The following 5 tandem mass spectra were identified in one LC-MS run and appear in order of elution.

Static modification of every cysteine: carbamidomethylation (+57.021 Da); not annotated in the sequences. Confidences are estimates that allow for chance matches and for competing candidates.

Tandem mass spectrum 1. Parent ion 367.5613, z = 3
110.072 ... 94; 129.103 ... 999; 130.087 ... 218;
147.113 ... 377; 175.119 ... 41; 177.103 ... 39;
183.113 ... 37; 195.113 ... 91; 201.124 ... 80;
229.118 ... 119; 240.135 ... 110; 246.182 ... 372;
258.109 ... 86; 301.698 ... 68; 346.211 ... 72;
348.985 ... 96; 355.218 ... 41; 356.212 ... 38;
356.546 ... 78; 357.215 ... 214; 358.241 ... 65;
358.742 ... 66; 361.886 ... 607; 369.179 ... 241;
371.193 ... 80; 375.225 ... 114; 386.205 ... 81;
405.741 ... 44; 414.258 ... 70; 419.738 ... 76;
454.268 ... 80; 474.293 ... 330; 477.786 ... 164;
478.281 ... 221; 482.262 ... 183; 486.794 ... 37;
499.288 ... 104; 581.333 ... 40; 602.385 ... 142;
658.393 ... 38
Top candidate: KQEIKVEVK [99%]
Chemical formula: C49H89N13O15; Backbone bonds with an ion: 7 of 8; From protein: Band 4.1-like protein 2 (EPB41L2, O43491); Measured neutral mass: 1099.662 Da
Peak assignments: {"129.103": "y1-H2O", "130.087": "y1-NH3", "147.113": "y1", "201.124": "VE-CO internal", "229.118": "VE internal", "240.135": "b2-NH3", "246.182": "y2", "258.109": "QE internal", "301.698": "y5++", "355.218": "b6-NH3++", "357.215": "y3-H2O", "358.241": "y6++", "361.886": "prec-NH3+++", "369.179": "b3-NH3", "371.193": "QEI internal", "375.225": "y3", "386.205": "b3", "419.738": "b7-NH3++", "474.293": "y4", "477.786": "b8++", "478.281": "y8-NH3++", "482.262": "b4-NH3", "486.794": "y8++", "499.288": "b4", "602.385": "y5"}

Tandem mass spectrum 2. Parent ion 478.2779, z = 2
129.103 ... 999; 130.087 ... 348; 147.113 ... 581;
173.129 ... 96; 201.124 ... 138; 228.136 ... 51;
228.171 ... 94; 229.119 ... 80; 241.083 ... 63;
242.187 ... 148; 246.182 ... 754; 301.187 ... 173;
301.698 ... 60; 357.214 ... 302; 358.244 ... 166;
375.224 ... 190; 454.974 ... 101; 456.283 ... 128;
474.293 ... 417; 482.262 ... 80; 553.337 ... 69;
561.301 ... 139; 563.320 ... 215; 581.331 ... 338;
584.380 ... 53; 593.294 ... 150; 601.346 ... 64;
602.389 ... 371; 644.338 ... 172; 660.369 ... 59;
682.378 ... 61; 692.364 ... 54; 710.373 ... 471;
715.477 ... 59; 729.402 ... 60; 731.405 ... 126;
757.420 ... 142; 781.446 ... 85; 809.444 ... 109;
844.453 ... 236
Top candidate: (pyro)-QEIKVEVK [99%]
Chemical formula: C43H74N10O14; Backbone bonds with an ion: 6 of 7; From protein: Band 4.1-like protein 2 (EPB41L2, O43491); Measured neutral mass: 954.541 Da
Peak assignments: {"129.103": "y1-H2O", "130.087": "y1-NH3", "147.113": "y1", "201.124": "VE-CO internal", "228.171": "y2-H2O", "229.119": "VE internal", "241.083": "b2", "242.187": "IK internal", "246.182": "y2", "301.698": "y5++", "357.214": "y3-H2O", "358.244": "y6++", "375.224": "y3", "456.283": "y4-H2O", "474.293": "y4", "482.262": "b4", "553.337": "a5", "563.320": "b5-H2O", "581.331": "b5", "584.380": "y5-H2O", "602.389": "y5", "682.378": "a6", "692.364": "b6-H2O", "710.373": "b6", "715.477": "y6", "781.446": "a7", "809.444": "b7"}

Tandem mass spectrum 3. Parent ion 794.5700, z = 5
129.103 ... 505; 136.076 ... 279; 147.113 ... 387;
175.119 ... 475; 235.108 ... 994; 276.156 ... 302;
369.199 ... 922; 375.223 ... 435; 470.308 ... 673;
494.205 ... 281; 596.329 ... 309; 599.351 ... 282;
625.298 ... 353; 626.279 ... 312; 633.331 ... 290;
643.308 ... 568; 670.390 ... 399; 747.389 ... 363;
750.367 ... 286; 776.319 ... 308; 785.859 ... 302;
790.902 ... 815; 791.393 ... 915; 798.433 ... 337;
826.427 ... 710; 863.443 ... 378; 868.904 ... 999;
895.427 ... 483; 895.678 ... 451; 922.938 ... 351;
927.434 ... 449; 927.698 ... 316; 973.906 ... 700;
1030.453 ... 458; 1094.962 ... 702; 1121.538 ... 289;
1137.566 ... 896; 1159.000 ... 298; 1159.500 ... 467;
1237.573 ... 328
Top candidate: DFQGNHFDQYEEGHLEIEQASLDKPIESDNIGHR selected as M+1 [90%]
Chemical formula: C171H251N49O61; Backbone bonds with an ion: 12 of 33; From protein: G patch domain-containing protein 8 (GPATCH8, Q9UKJ3); Measured neutral mass: 3967.814 Da (M+1 peak)
Peak assignments: {"136.076": "immonium Y", "175.119": "y1", "235.108": "a2", "369.199": "y3", "596.329": "y5", "633.331": "y11++", "747.389": "y13++", "790.902": "y14++", "826.427": "y15++", "927.434": "y8", "973.906": "b16++", "1030.453": "b17++", "1094.962": "b18++", "1137.566": "y10", "1159.000": "b19++", "1159.500": "b19++ isotope"}
Looks chimeric with: EQNSALPTSSQDEELM(ox)EVVEK (3+, m/z 793.70): y1 147.113, y2 276.156, y3 375.223, b6 643.308, y6 750.367, y9 1121.538

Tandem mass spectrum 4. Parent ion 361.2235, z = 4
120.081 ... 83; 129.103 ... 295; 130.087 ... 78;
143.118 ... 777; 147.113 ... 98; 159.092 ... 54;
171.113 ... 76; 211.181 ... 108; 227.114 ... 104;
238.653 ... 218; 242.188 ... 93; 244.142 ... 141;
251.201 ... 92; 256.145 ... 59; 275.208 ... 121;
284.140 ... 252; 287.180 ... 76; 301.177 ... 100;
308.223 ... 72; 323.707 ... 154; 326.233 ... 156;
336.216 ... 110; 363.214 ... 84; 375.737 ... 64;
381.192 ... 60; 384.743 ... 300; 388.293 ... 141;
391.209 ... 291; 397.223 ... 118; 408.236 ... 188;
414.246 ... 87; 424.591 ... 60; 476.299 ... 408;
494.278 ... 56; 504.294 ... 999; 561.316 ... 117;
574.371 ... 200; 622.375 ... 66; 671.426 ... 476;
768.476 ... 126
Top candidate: GISRFIPPWLKK [99%]
Chemical formula: C71H112N18O14; Backbone bonds with an ion: 9 of 11; From protein: Band 4.1-like protein 2 (EPB41L2, O43491); Measured neutral mass: 1440.865 Da
Peak assignments: {"120.081": "immonium F", "129.103": "y1-H2O", "130.087": "y1-NH3", "143.118": "a2", "147.113": "y1", "159.092": "immonium W", "171.113": "b2", "242.188": "LK internal", "244.142": "SR internal", "256.145": "PW-CO internal", "275.208": "y2", "284.140": "PW internal", "336.216": "y5++", "381.192": "PPW internal", "384.743": "y6++", "388.293": "y3", "391.209": "SRF internal", "397.223": "b4-NH3", "414.246": "b4", "424.591": "y10+++", "494.278": "IPPW internal", "504.294": "ISRF internal", "561.316": "b5", "574.371": "y4", "622.375": "PPWLK internal", "671.426": "y5", "768.476": "y6"}

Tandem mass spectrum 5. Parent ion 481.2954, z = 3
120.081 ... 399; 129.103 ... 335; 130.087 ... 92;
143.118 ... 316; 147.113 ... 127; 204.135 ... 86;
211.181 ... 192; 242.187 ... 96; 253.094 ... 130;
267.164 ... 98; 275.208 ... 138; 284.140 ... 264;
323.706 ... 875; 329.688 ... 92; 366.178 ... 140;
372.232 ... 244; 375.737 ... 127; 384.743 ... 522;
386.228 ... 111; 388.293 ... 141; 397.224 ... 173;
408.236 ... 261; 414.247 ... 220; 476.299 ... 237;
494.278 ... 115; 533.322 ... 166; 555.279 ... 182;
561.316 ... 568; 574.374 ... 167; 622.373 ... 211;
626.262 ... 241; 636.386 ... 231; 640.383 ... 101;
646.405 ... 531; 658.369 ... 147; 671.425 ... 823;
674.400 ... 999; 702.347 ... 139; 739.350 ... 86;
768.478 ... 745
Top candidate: GISRFIPPWLKK [99%]
Chemical formula: C71H112N18O14; Backbone bonds with an ion: 9 of 11; From protein: Band 4.1-like protein 2 (EPB41L2, O43491); Measured neutral mass: 1440.864 Da
Peak assignments: {"120.081": "immonium F", "129.103": "y1-H2O", "130.087": "y1-NH3", "143.118": "a2", "147.113": "y1", "242.187": "LK internal", "275.208": "y2", "284.140": "PW internal", "384.743": "y6++", "386.228": "b7++", "388.293": "y3", "397.224": "b4-NH3", "414.247": "b4", "494.278": "IPPW internal", "533.322": "a5", "561.316": "b5", "574.374": "y4", "622.373": "PPWLK internal", "636.386": "y10++", "646.405": "a6", "671.425": "y5", "674.400": "b6", "768.478": "y6"}
Looks chimeric with: DHIMEIFSTYGK (3+, m/z 480.90): y2 204.135, b2 253.094, b3 366.178, y5 555.279, b5 626.262, y6 702.347, b6 739.350

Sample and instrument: Taxon: Homo sapiens. Digested with trypsin. Fragmentation: HCD.